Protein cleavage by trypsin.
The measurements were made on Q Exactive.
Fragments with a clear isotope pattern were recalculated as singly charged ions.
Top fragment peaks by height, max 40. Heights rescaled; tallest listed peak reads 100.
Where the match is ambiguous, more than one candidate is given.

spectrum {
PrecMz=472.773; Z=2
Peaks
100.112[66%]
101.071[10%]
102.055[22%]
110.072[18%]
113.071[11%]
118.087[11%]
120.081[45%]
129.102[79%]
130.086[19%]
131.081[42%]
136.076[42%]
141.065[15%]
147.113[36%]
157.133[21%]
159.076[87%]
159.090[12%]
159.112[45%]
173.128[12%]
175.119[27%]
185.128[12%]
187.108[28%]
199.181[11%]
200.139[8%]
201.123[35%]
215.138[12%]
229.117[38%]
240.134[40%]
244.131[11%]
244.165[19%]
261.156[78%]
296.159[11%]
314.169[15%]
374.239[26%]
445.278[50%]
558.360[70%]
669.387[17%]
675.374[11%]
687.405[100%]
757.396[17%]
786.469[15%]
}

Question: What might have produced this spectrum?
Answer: {"ASVELALNK": "confident"}

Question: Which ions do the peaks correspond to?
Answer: 687.405: y6, 159.076: b2, 129.102: y1-H2O, 261.156: y2, 558.360: y5, 445.278: y4, 159.112: int SV-CO, 131.081: a2, 240.134: b3-H2O, 229.117: int VE, 147.113: y1, 201.123: int VE-CO, 187.108: int SV, 374.239: y3, 102.055: Imm-E, 157.133: int LA-CO, 130.086: y1-NH3, 669.387: y6-H2O, 786.469: y7, 141.065: b2-H2O, 314.169: int ELA, 185.128: int LA, 296.159: int ELA-H2O, 244.131: y2-NH3

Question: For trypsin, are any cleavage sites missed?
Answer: None.

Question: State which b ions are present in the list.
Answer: b2.